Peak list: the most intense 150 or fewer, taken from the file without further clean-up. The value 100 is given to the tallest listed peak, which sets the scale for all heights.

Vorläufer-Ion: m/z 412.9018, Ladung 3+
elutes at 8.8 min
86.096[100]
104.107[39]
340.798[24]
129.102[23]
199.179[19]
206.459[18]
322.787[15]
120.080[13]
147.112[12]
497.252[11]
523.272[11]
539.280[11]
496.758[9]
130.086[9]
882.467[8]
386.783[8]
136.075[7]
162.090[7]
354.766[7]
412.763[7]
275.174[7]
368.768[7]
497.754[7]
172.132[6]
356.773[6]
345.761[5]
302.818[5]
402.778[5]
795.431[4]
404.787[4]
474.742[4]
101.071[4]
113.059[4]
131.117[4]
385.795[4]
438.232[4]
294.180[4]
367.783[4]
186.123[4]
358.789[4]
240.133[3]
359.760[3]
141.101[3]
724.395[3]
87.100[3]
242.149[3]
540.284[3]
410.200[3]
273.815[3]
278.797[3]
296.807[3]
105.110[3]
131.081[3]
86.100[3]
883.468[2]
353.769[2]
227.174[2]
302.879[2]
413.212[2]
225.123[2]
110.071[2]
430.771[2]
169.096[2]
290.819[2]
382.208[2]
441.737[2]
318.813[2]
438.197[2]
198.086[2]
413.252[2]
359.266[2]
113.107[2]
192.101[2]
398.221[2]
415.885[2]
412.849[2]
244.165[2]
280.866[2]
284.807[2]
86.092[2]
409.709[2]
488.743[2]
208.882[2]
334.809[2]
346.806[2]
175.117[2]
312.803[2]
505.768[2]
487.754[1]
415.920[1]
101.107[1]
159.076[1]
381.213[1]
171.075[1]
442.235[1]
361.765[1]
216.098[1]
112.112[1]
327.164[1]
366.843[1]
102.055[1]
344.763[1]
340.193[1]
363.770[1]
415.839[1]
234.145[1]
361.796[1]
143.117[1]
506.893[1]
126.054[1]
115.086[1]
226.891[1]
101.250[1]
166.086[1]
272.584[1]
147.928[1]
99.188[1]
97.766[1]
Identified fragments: L/I immonium (86.096), y1-H2O (129.102), a2 (199.179), F immonium (120.080), y1 (147.112), y9-NH3^2+ (497.252), y5 (539.280), y9-H2O^2+ (496.758), y1-NH3 (130.086), y8 (882.467), y9-NH3^2+ isotope (497.754), y7 (795.431), Q immonium (101.071), y4 (438.232), y2 (294.180), y6 (724.395), L/I immonium isotope (87.100), y5 isotope (540.284), y8 isotope (883.468), b2 (227.174), y8^2+ (441.737), y7^2+ (398.221), y9^2+ (505.768), K immonium (101.107), y3 (381.213), y8^2+ isotope (442.235)
First choice: IIQSAK[+57.0215]TGSFK [90%]
PTMs: carbamidomethylation on K6; Share of listed intensity explained: 44%; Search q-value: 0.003; Order not fixed by the main ion series: none

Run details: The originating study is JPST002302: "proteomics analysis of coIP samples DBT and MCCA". Organism of origin: Mus musculus. Experimental condition: treatment: anti-DBT antibody pull-down. The enzyme used for digestion was trypsin. The fragmentation method was HCD, and the measurements were made on Q Exactive.